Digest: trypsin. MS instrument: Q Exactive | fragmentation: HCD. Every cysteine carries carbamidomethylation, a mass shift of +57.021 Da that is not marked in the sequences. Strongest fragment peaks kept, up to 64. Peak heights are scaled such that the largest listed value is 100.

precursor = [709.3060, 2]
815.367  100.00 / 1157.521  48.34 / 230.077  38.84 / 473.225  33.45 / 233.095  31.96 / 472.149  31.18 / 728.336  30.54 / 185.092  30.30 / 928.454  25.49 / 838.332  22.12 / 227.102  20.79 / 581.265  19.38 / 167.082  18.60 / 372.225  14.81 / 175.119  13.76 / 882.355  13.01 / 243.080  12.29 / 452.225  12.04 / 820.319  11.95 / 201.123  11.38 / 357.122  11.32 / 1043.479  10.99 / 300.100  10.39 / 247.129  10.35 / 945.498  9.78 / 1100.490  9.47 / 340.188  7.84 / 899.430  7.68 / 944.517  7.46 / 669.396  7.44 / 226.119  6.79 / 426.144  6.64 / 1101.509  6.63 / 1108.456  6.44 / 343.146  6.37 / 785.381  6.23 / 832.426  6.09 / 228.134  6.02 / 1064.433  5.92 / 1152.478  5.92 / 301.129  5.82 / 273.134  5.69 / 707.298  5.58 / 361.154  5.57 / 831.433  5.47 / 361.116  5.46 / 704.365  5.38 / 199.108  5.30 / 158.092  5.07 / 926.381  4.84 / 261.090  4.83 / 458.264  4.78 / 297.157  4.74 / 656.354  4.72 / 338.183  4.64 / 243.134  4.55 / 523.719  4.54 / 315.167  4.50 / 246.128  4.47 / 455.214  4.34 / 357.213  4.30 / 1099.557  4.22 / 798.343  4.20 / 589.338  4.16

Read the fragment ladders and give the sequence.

Precursor m/z = 709.3060, charge = 2+, neutral mass = 1416.597 Da.

y ladder, read from the C-terminal end, beginning with water plus a proton (19.018):
y1 175.119: +156.101 = R
y2 338.183: +163.064 = Y
y3 452.225: +114.042 = N
y4 581.265: +129.040 = E
y5 728.336: +147.071 = F
y6 815.367: +87.031 = S
y7 928.454: +113.087 = L/I
y8 1043.479: +115.025 = D
y9 1100.490: +57.011 = G
y10 1157.521: +57.031 = G
How far from the last y ion to MH+? 260.08 = a gap that may be E + M (this step gives no order)

Partial sequence: {260.08}GGDLSFENYR. Leu and Ile weigh the same, so both are written L.

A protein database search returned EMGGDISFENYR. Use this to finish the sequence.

Gap 260.08 -> EM (260.083)
The peptide's calculated mass is 1416.598 Da.

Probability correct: 0.99
Ion assignments: 175.119 = y1; 338.183 = y2; 452.225 = y3; 581.265 = y4; 728.336 = y5; 815.367 = y6; 928.454 = y7; 1043.479 = y8; 1100.490 = y9; 1157.521 = y10; 261.090 = b2; 158.092 = y1-NH3; 798.343 = y6-NH3; 243.080 = b2-H2O; 300.100 = b3-H2O; 357.122 = b4-H2O; 472.149 = b5-H2O; 233.095 = a2; 201.123 = int(IS); 230.077 = int(GGD); 361.116 = int(MGGD)